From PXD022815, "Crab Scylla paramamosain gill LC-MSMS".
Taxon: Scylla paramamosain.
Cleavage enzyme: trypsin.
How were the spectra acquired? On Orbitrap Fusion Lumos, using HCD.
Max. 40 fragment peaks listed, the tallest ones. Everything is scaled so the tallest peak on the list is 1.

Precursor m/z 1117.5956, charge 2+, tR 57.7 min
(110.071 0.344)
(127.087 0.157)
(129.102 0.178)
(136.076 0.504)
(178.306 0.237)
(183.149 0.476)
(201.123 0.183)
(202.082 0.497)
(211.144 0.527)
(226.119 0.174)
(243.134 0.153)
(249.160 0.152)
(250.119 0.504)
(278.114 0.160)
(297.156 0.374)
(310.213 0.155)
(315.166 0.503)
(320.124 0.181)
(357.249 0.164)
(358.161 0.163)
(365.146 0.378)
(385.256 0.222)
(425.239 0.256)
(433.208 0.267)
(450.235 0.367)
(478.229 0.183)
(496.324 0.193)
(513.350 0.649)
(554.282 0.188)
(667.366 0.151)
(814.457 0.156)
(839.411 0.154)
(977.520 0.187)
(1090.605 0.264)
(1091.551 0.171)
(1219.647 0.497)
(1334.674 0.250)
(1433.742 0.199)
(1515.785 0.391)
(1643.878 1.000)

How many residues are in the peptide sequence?
Number of residues: 18.

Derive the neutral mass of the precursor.
Using (m/z − 1.00728) × 2, the mass is 2233.177 Da.

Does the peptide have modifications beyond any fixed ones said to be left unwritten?
No, none to report.

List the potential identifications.
LSNYLPLVDELYWDRPIK 99%

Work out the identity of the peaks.
129.102 = y1-18, 136.076 = Y immonium, 183.149 = internal LP-28, 201.123 = b2, 202.082 = internal SN, 211.144 = internal LP, 243.134 = internal EL, 250.119 = internal NY-28, 278.114 = internal NY, 297.156 = b3-18, 310.213 = internal PLV, 315.166 = b3, 357.249 = y3, 358.161 = internal DEL, 365.146 = internal SNY, 425.239 = internal PLVD, 450.235 = a4, 478.229 = b4, 496.324 = y4-17, 513.350 = y4, 554.282 = internal PLVDE, 667.366 = internal PLVDEL, 814.457 = y6, 977.520 = y7, 1090.605 = y8, 1219.647 = y9, 1334.674 = y10, 1433.742 = y11, 1643.878 = y13

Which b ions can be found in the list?
b2, b3 and b4.